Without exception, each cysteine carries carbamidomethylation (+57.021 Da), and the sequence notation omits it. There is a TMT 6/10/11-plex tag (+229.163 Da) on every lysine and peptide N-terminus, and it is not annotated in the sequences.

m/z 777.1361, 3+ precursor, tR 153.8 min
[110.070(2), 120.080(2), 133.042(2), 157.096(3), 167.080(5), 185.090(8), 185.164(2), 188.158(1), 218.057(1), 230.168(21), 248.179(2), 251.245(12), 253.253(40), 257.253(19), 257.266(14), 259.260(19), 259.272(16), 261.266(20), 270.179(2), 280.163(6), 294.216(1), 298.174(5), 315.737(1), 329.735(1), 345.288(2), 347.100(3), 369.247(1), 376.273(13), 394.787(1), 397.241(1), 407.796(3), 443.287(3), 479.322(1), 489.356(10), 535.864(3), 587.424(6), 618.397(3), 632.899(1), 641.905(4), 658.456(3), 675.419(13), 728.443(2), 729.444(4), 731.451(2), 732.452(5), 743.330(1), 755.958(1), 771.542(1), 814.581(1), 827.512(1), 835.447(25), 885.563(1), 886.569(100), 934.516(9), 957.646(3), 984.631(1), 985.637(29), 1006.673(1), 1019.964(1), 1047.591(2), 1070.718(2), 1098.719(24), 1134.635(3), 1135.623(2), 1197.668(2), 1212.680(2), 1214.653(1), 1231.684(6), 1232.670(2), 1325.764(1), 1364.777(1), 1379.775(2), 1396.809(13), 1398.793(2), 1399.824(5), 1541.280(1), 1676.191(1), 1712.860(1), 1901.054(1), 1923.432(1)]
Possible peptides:
1. KALDVLPSLVCGELK [99%]
Theoretical neutral mass: 2328.4059 Da | Matched intensity: 59% | Protein: T-complex protein 1 subunit theta (MGAL_10B079740, A0A8B6CDY5) | Species: Mytilus galloprovincialis | Residues whose order the peaks leave open: none
Fragment annotation: y1 376.27; y2 489.36; y3 618.40; y4 675.42; y5 835.45; y6 934.52; y7 1047.59; y8 1134.64; y9 1231.68; b1 587.42; b1 2+ 294.22; b2 658.46; b2 2+ 329.74; b3 771.54; b4 886.57; b5 985.64; b6 1098.72; b8 2+ 641.91; y9-NH3 1214.65; b8-H2O 2+ 632.90; a5 957.65; a6 1070.72; internal-PS-CO 157.10; internal-PS-H2O 167.08; internal-PS 185.09; internal-CG 218.06; internal-LPS-H2O 280.16; internal-LPS 298.17; internal-CGE 347.10; internal-VLPS 397.24; immonium C(cam) 133.04; intact tag 230.17

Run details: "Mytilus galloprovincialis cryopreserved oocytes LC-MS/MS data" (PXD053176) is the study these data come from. Origin (species): Mytilus galloprovincialis. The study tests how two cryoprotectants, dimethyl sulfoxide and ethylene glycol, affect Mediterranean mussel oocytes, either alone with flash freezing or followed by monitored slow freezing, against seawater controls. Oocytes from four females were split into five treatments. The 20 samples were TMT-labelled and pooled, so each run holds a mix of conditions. Sample details: material: oocytes; multiplexed conditions: seawater control, DMSO 1.5 M, ethylene glycol 1.5 M, each cryoprotectant with flash freezing or monitored slow freezing; fraction: 7. Enzyme used for proteolysis: trypsin. Spectra from LTQ Orbitrap Elite.